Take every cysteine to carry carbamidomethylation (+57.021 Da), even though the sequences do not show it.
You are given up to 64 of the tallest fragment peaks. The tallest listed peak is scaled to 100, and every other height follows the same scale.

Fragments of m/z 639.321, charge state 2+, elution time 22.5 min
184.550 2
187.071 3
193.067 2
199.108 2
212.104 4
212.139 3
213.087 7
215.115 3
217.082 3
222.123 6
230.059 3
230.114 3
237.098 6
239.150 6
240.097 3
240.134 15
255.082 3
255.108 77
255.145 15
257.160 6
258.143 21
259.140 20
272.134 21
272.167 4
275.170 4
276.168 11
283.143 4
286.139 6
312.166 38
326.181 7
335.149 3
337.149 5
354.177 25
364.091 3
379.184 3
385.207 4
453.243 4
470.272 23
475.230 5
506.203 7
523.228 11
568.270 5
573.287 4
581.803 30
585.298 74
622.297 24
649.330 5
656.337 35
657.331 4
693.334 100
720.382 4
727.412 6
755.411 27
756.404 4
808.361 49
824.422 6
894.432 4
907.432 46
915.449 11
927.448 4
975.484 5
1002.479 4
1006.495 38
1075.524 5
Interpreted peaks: {"276.168": "y2 +TR", "523.228": "y4 +CS", "622.297": "y5 +V", "693.334": "y6 +A", "808.361": "y7 +D", "907.432": "y8 +V", "1006.495": "y9 +V", "581.803": "y10++ +R", "272.134": "b2 +DR", "470.272": "b4 +VV", "585.298": "b5 +D", "656.337": "b6 +A", "755.411": "b7 +V", "915.449": "b8 +C", "1002.479": "b9 +S", "259.140": "y2-NH3", "506.203": "y4-NH3", "573.287": "y10-NH3++", "255.108": "b2-NH3", "354.177": "b3-NH3", "453.243": "b4-NH3", "568.270": "b5-NH3", "727.412": "a7", "187.071": "int. DA", "286.139": "int. VDA", "385.207": "int. VVDA"}
Call: DRVVDAVCSTR (prob. 99%)
Theoretical neutral mass: 1276.6194 Da; Intensity explained: 74%; Backbone bonds with an ion: 9 of 10; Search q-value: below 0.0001; Precursor neutral mass: 1276.627 Da; Order not fixed by the main ion series: T10-R11

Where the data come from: The analysed material came from Leishmania mexicana MHOM/GT/2001/U1103. Recorded for this sample: strain: MHOM/GT/2001/U1103 Cas9 T7; material: flagellar skeletons (axonemes) of promastigotes; genotype: parental (Cas9 T7); extract: detergent- and salt-insoluble flagellar skeleton fraction. The sample was digested using trypsin. Fragmentation by HCD; spectra measured on Q Exactive.